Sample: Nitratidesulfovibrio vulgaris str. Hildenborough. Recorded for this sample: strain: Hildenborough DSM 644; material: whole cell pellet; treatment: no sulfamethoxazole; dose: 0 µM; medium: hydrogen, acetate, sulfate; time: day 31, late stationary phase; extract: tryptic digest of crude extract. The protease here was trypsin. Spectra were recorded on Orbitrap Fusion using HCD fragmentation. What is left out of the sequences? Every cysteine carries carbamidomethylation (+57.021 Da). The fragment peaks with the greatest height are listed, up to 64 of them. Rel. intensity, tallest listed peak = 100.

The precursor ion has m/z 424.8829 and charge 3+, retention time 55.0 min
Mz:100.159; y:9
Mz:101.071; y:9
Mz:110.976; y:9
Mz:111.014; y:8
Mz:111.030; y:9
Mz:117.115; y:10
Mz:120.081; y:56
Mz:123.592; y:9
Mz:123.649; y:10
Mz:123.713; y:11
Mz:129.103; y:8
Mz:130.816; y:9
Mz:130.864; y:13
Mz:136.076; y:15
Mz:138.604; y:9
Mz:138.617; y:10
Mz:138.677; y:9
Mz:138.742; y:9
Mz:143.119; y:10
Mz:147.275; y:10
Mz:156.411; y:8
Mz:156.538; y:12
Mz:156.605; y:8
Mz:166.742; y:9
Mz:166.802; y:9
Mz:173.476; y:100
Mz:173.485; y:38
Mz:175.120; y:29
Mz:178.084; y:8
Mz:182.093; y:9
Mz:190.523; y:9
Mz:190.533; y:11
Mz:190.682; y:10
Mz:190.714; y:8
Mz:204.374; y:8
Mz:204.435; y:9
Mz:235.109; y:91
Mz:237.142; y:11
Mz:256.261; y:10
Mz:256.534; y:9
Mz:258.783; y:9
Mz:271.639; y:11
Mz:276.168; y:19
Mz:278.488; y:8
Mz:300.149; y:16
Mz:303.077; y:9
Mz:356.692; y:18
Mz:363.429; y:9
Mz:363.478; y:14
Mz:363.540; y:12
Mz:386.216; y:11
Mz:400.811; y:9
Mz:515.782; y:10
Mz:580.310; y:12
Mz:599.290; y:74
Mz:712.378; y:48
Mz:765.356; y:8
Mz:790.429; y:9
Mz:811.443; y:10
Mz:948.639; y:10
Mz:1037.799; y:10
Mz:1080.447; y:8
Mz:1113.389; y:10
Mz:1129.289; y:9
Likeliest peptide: DFQAVIGHETR - 99%
Calculated monoisotopic mass: 1271.6258 Da
Precursor mass error: +0.8 ppm
Share of listed intensity explained: 38%
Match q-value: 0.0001
Protein: Tryptophan synthase beta chain (trpB-2, Q72EU8)
Position in protein: 200-210
Taxon: Nitratidesulfovibrio vulgaris
Stretches of unproven order: D1-A4, H8-E9
Peak assignments: imm(Q) (101.071) | imm(F) (120.081) | y1 (175.120) | a2 (235.109) | y4²⁺ (271.639) | y2 (276.168) | y5²⁺ (300.149) | y6²⁺ (356.692) | y5 (599.290) | y6 (712.378) | y7 (811.443)